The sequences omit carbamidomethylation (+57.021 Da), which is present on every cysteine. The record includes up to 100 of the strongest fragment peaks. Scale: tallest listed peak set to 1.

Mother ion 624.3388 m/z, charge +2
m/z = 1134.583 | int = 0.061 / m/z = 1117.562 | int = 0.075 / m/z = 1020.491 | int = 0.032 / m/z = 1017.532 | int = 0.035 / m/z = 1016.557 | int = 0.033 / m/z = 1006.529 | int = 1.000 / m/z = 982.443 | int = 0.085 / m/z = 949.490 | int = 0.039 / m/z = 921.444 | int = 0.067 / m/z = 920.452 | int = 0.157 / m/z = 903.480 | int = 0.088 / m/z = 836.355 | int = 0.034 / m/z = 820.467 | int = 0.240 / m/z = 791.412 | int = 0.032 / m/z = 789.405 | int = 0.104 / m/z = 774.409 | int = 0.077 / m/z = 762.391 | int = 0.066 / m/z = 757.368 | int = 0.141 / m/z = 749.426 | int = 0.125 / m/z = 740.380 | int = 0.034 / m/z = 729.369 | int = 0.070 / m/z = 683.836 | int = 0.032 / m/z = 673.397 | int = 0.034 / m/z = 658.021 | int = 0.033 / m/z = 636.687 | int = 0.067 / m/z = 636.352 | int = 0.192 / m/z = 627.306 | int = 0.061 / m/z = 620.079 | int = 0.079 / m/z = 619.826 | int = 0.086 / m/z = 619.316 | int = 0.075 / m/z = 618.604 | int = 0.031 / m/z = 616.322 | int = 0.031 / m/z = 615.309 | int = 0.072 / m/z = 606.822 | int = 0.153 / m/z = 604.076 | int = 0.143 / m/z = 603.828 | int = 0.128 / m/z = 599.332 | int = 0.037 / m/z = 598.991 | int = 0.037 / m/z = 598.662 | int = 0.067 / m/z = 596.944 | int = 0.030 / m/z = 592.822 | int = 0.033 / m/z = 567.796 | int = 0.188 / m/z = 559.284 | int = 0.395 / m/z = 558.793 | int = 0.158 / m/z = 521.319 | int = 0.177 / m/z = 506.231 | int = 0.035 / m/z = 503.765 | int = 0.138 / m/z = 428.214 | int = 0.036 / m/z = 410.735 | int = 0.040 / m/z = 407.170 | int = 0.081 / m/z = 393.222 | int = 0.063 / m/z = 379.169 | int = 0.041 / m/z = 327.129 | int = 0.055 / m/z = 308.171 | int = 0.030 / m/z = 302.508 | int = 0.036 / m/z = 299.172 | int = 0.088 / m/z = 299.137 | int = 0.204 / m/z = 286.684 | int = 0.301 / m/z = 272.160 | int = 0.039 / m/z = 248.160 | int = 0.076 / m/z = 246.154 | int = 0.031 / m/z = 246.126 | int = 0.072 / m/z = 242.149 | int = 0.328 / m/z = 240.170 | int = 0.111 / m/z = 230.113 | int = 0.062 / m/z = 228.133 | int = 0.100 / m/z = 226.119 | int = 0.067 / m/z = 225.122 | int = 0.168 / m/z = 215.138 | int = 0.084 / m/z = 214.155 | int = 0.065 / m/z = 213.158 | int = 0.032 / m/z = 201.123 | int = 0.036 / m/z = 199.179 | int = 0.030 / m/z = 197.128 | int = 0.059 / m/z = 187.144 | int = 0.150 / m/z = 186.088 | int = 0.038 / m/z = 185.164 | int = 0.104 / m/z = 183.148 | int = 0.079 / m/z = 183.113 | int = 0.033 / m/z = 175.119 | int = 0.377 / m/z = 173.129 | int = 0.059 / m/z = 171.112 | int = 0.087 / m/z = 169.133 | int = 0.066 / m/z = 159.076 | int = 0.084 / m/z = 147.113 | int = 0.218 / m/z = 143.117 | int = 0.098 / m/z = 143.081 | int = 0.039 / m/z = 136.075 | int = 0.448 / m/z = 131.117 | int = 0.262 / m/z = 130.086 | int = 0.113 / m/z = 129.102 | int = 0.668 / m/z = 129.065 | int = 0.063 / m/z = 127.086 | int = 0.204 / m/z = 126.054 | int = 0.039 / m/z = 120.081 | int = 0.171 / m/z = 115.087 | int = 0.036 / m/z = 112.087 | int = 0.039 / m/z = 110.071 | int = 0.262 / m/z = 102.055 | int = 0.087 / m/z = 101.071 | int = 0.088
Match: IQGEALDKFAR
Posterior probability: 0.99
Mods: none | Theoretical neutral mass: 1246.6670 Da | Bond coverage: 10 of 10 | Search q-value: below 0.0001 | Taxon: Nasonia vitripennis | Order not shown by the fragments: none
Explained peaks:
175.119 y1
246.154 y2
393.222 y3
521.319 y4
636.352 y5
749.426 y6
820.467 y7
410.735 y7(2+)
1006.529 y9
503.765 y9(2+)
1134.583 y10
567.796 y10(2+)
242.149 b2
299.172 b3
428.214 b4
619.316 y5-NH3
1117.562 y10-NH3
558.793 y10-H2O(2+)
559.284 y10-NH3(2+)
225.122 b2-NH3
214.155 a2
101.071 immonium Q
102.055 immonium E
112.087 immonium R-NH3
120.081 immonium F

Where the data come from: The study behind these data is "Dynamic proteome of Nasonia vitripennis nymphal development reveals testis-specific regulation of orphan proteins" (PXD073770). Sample from Nasonia vitripennis. Digested with trypsin. Acquisition was done on Q Exactive HF.